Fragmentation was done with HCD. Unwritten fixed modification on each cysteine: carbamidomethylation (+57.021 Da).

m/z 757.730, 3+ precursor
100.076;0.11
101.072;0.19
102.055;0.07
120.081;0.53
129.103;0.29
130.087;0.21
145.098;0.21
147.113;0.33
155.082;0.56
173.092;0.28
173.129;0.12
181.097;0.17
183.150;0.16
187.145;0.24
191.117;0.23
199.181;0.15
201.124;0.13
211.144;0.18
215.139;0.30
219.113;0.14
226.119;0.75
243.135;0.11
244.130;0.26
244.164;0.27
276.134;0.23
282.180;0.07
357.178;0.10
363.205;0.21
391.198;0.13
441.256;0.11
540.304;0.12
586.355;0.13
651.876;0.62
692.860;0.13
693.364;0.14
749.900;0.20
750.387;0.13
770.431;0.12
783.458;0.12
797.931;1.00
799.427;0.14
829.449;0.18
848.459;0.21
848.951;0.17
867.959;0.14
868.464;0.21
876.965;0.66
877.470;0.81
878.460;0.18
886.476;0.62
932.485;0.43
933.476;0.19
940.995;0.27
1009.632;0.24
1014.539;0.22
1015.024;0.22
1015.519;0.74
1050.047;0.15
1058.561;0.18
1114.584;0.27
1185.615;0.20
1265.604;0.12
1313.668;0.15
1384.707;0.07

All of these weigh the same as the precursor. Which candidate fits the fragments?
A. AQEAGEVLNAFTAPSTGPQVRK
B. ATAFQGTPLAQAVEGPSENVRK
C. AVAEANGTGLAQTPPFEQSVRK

Answer: B (ATAFQGTPLAQAVEGPSENVRK). Matched b and y ions: 1 for A, 18 for B and 2 for C.

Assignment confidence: confident
Peak assignments: 147.113 y1, 829.449 y7, 886.476 y8, 1015.519 y9, 1114.584 y10, 1185.615 y11, 1313.668 y12, 1384.707 y13, 692.860 y13²⁺, 797.931 y15²⁺, 848.459 y16²⁺, 876.965 y17²⁺, 940.995 y18²⁺, 1014.539 y19²⁺, 1050.047 y20²⁺, 173.092 b2, 244.130 b3, 391.198 b4, 129.103 y1-H2O, 130.087 y1-NH3, 868.464 y8-H2O, 867.959 y17-H2O²⁺, 932.485 y18-NH3²⁺, 155.082 b2-H2O, 226.119 b3-H2O, 145.098 a2, 363.205 a4, 183.150 int PL-CO, 191.117 int AF-CO, 211.144 int PL, 219.113 int AF, 276.134 int FQ, 282.180 int PLA, 357.178 int AVEG, 101.072 Imm-Q, 102.055 Imm-E, 120.081 Imm-F, 693.364 y13²⁺ 13C, 877.470 y17²⁺ 13C